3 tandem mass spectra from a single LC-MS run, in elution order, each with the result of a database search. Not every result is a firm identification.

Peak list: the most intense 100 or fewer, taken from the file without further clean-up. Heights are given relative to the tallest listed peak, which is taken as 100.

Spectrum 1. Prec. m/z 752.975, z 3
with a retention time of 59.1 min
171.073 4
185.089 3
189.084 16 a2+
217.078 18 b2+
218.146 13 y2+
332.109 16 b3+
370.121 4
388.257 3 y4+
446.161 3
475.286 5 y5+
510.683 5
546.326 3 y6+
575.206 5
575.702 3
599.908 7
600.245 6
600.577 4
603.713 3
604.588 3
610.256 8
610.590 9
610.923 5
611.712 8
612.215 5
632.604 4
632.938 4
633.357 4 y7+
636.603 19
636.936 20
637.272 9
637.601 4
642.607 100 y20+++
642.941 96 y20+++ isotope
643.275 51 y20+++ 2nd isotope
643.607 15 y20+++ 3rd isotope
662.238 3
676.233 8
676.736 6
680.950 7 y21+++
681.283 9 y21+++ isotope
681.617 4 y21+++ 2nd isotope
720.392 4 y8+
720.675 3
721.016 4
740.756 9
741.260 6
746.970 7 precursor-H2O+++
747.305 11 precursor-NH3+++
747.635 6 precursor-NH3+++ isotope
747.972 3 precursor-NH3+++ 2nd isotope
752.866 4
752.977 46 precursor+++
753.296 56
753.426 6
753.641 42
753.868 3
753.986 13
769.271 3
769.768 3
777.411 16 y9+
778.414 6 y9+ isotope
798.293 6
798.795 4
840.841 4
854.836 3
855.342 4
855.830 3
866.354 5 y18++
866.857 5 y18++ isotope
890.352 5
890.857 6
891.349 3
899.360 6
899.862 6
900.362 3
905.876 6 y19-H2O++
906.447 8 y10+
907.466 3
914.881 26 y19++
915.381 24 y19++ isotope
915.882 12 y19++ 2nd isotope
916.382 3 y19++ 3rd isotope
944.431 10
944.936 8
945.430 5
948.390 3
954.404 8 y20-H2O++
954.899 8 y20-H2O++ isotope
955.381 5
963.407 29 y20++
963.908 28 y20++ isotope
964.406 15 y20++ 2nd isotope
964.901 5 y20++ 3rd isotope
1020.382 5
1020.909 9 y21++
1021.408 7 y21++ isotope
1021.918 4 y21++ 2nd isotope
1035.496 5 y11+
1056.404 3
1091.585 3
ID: SEDPPGQEAGSEEEGSSASGLAK and a calcium ion in place of two protons (+37.947 Da), position not fixed by the fragments
Confidence: fairly confident
Other contenders: n/a
From protein: Clustered mitochondria protein homolog (CLUH, O75153)

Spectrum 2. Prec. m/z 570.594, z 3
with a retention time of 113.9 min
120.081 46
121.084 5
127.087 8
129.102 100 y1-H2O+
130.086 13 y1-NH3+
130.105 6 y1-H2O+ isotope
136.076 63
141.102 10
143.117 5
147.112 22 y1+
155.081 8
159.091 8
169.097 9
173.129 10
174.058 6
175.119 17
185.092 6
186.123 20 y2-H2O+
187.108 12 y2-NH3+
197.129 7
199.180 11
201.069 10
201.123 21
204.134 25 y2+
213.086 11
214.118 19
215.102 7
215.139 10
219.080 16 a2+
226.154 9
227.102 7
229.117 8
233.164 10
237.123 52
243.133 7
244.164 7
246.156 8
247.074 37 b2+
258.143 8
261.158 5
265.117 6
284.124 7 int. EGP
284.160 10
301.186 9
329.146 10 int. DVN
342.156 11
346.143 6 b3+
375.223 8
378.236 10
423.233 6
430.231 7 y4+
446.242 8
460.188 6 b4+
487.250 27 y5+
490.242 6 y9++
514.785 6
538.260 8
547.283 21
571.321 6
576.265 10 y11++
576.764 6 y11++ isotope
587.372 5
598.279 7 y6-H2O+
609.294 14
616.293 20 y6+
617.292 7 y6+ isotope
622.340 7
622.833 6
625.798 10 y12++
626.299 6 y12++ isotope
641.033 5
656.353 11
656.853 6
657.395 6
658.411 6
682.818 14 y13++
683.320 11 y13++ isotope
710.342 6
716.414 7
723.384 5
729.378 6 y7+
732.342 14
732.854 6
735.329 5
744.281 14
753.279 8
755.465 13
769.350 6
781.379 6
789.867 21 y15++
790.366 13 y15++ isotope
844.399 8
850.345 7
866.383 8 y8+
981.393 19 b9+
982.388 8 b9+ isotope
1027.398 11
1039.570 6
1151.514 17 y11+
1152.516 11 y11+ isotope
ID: MDVNVGDIDIEGPEGK with a sodium ion in place of a proton (+21.982 Da) (unlocalised)
Confidence: fairly confident
Other contenders: n/a
From protein: Neuroblast differentiation-associated protein AHNAK (AHNAK, Q09666)

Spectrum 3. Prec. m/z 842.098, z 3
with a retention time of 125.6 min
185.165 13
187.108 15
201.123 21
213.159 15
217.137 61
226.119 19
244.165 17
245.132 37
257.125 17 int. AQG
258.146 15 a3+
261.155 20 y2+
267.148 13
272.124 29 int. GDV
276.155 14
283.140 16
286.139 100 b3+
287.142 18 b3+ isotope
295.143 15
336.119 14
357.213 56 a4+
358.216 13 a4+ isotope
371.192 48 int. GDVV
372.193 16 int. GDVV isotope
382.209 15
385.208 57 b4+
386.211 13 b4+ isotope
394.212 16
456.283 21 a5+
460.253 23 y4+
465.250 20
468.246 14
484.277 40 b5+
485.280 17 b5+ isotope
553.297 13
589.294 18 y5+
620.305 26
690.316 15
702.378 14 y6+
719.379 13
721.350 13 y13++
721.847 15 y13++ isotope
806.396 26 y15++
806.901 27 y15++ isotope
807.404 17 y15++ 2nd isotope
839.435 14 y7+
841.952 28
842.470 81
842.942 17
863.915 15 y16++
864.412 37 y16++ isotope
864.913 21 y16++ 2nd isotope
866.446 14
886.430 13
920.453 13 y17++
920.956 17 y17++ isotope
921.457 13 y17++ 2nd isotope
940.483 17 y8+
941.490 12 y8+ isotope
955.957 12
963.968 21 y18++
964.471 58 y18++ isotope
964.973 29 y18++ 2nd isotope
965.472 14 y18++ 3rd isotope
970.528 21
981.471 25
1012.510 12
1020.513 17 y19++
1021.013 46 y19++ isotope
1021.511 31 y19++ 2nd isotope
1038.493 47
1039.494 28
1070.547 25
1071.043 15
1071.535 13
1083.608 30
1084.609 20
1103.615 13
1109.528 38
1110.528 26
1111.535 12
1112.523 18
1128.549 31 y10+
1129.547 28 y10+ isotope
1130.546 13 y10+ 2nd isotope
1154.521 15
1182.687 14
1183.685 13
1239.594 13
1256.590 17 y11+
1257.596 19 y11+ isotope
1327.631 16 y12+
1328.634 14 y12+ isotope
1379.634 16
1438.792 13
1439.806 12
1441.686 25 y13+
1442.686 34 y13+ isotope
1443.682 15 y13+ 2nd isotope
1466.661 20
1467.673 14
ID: IGDVVLSIDGINAQGMTHLEAQNK as its M+1 isotope
Confidence: tentative
Other contenders: n/a

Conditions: Organisms in this study: Homo sapiens and Mus musculus. The digest was prepared with trypsin. The instrument was Q Exactive.